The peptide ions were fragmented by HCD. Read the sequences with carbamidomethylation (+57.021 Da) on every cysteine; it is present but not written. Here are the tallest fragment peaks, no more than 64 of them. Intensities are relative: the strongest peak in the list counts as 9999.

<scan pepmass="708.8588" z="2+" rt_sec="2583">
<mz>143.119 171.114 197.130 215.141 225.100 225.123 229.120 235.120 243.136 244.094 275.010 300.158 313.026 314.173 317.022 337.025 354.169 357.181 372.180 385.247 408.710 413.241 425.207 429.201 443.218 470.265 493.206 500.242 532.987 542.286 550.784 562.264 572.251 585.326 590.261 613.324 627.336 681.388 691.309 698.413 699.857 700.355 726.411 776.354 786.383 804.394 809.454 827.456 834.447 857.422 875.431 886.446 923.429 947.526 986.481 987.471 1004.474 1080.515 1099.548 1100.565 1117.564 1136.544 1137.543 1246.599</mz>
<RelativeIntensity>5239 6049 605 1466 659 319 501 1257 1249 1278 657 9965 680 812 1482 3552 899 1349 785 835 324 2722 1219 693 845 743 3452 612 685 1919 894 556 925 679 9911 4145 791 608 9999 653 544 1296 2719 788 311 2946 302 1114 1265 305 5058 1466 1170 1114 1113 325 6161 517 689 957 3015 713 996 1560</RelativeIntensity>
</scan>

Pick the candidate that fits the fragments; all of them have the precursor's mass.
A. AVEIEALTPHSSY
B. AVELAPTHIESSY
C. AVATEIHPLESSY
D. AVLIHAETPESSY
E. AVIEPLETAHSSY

Final answer: A, AVEIEALTPHSSY. b and y ions matched to peaks: 15 for A, 6 for B, 3 for C, 2 for D and 5 for E.

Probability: 99%
Peaks accounted for:
y6	691.309
b3	300.158
y5	590.261
y9	1004.474
b2	171.114
a2	143.119
y8	875.431
b6	613.324
y4	493.206
y10	1117.564
y7	804.394
b4	413.241
b7	726.411
b5	542.286
y11	1246.599
internal LT	215.141
internal PH	235.120
internal EI	243.136
b8	827.456
y5-H2O	572.251
internal EIE-H2O	354.169
internal EIEA	443.218
a4	385.247
internal IEA	314.173
internal EIE	372.180
y10-H2O	1099.548
a6	585.326
internal HS	225.100
a7	698.413
internal LT-H2O	197.130
p-H2O++	699.857
internal VE	229.120
internal EI-H2O	225.123
y7-H2O	786.383
y8-H2O	857.422
b8-H2O	809.454